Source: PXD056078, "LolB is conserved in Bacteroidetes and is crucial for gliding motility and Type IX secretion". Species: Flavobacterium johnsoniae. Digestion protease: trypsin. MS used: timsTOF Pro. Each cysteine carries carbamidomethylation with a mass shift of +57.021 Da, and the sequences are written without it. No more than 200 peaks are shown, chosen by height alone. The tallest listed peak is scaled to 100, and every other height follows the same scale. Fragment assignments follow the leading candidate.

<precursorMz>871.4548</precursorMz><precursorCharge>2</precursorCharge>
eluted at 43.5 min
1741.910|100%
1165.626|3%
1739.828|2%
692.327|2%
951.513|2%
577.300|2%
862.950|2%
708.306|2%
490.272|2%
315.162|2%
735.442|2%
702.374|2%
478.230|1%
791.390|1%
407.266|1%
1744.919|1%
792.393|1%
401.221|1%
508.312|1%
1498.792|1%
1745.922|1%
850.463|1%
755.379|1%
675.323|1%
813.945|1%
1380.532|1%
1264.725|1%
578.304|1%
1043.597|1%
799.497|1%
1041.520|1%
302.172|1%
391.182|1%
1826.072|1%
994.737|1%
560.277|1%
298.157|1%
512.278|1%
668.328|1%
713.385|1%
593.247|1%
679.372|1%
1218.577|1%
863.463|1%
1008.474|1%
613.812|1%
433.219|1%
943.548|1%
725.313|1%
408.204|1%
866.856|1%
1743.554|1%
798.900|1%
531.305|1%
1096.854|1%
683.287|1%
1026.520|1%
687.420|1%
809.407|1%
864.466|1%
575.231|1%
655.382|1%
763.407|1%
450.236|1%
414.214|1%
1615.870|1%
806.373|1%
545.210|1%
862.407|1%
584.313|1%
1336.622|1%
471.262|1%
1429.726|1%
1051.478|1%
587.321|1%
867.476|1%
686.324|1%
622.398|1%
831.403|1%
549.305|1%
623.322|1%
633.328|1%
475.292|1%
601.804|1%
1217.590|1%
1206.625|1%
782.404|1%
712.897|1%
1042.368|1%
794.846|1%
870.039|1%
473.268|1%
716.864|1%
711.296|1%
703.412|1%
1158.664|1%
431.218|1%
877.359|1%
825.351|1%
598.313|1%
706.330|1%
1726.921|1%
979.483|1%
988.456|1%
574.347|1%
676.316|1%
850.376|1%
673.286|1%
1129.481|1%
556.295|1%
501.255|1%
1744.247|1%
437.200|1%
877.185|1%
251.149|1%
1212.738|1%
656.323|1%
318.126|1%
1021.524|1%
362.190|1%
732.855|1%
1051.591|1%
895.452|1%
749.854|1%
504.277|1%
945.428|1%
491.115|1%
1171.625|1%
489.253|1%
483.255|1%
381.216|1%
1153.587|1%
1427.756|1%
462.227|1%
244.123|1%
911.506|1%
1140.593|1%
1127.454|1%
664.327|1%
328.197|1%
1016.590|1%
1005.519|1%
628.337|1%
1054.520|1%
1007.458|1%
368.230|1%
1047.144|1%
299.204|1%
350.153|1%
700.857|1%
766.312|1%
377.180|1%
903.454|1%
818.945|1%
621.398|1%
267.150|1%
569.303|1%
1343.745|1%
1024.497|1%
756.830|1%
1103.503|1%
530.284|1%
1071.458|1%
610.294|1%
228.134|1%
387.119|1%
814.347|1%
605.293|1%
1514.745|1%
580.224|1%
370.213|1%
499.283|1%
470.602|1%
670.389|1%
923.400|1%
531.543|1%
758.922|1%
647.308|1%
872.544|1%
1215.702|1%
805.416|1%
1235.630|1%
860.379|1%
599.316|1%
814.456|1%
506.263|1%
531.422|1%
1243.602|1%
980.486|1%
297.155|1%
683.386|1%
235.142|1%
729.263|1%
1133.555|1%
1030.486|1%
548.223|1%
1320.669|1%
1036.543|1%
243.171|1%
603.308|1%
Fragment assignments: 243.171 (y2-NH3); 297.155 (b3-H2O); 315.162 (b3); 407.266 (y3); 450.236 (a4); 478.230 (b4); 508.312 (y4); 549.305 (a5); 560.277 (b5-NH3); 577.300 (b5); 578.304 (b5+i); 621.398 (y5); 664.327 (a6); 668.328 (b12^2); 692.327 (b6); 732.855 (b13-H2O^2); 735.442 (y6); 791.390 (b7); 792.393 (b7+i); 805.416 (y14-NH3^2); 813.945 (y14^2); 850.463 (y7); 862.950 (precursor-NH3^2); 951.513 (y8); 1007.458 (b9); 1103.503 (b10-H2O); 1165.626 (y10); 1217.590 (b11-NH3); 1427.756 (y12); 1498.792 (y13); 1741.910 (precursor)
Call: DKAYVDVTDNLTFLK [confident, 99%]
Molecular formula: C79H124N18O26 | Precursor mass error: +0.9 ppm | Matched intensity: 64% | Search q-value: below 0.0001